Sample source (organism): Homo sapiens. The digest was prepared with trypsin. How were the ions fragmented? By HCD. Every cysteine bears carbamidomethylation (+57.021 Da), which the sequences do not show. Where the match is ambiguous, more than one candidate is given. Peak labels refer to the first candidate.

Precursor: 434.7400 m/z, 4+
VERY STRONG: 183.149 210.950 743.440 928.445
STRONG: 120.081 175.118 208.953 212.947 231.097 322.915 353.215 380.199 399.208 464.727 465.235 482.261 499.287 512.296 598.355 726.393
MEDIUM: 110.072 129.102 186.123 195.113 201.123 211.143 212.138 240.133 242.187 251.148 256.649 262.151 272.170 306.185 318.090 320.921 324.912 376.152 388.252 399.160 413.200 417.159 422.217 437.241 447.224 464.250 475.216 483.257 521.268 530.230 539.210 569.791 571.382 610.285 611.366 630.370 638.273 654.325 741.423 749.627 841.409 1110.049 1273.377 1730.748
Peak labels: 175.118 is y1; 262.151 is y2; 399.208 is y3; 512.296 is y4; 256.649 is y4^2+; 611.366 is y5; 306.185 is y5^2+; 726.393 is y6; 841.409 is y7; 928.445 is y8; 464.727 is y8^2+; 521.268 is y9^2+; 569.791 is y10^2+; 380.199 is y10^3+; 242.187 is b2; 499.287 is b4; 598.355 is b5; 353.215 is b3-NH3; 482.261 is b4-NH3; 183.149 is internal-PL-CO; 201.123 is internal-LS; 211.143 is internal-PL; 251.148 is internal-IH; 318.090 is internal-SDD; 413.200 is internal-PLSD; 417.159 is internal-SDDV; 110.072 is Imm-H
Possible identities:
  KLQQ[+0.9840]VPLSDDVIHSR (50%)
  KLQ[+0.9840]QVPLSDDVIHSR (40%)
The site of the modification is ambiguous.
Taxon: Homo sapiens
Observed mass: 1734.931 Da